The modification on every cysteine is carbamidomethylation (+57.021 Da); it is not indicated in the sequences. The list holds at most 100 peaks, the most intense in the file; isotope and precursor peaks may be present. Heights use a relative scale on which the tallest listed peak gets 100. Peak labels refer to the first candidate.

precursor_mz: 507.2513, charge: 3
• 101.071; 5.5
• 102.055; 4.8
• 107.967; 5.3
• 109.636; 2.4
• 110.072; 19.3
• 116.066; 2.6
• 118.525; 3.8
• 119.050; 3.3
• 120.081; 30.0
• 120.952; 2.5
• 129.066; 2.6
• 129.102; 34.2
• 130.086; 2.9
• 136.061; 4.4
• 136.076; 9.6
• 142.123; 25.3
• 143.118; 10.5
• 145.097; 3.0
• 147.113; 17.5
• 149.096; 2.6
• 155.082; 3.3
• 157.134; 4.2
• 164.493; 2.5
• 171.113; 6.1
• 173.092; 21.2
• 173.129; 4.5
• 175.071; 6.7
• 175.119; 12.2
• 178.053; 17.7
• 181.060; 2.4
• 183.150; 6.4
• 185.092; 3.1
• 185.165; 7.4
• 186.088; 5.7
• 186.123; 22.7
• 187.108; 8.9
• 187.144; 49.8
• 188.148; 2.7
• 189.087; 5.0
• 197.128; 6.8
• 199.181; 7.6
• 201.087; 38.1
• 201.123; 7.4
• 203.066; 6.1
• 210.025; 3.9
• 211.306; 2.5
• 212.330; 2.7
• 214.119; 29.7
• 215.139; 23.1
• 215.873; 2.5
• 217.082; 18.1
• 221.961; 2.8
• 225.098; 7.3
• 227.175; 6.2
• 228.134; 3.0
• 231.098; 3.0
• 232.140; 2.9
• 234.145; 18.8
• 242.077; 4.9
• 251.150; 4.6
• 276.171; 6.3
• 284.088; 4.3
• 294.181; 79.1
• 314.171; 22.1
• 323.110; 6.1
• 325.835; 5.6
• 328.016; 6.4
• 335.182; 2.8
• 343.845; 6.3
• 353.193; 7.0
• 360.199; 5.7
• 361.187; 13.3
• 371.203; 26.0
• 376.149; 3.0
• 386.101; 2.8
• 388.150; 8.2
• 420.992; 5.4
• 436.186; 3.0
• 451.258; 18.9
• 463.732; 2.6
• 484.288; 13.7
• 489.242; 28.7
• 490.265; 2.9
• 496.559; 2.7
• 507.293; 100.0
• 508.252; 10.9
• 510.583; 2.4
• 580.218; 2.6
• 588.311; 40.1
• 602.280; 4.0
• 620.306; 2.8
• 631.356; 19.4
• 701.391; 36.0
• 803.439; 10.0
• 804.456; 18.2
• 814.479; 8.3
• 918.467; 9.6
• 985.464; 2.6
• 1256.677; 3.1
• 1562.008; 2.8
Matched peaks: imm Q (101.071), imm H (110.072), imm F (120.081), y1-H2O (129.102), y1-NH3 (130.086), y1 (147.113), a2 (187.144), a2 iso1 (188.148), b2-H2O (197.128), b2 (215.139), y2 (234.145), y3-H2O (353.193), y3 (371.203), y4 (484.288), b6 (602.280), y5 (631.356), y7 (803.439), y8 (918.467)
Best candidate: ITDSGQDTAFLHSK
Confidence: 0.99
Elemental formula: C65H102N18O24
Calculated mass: 1518.7314 Da
Mass error: +0.4 ppm
Matched intensity: 26%
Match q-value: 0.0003
Organism: Mus musculus
Measured neutral mass: 1518.732 Da
Order taken from the database: I1-T2, D3-Q6, T8-A9

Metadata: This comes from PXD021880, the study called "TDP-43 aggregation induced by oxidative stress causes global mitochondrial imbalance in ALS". The sample originates from Mus musculus. Protease for the digest: trypsin. Acquired on Q Exactive HF. Multiply charged fragments may be listed at their singly charged m/z, since the data were charge-deconvoluted.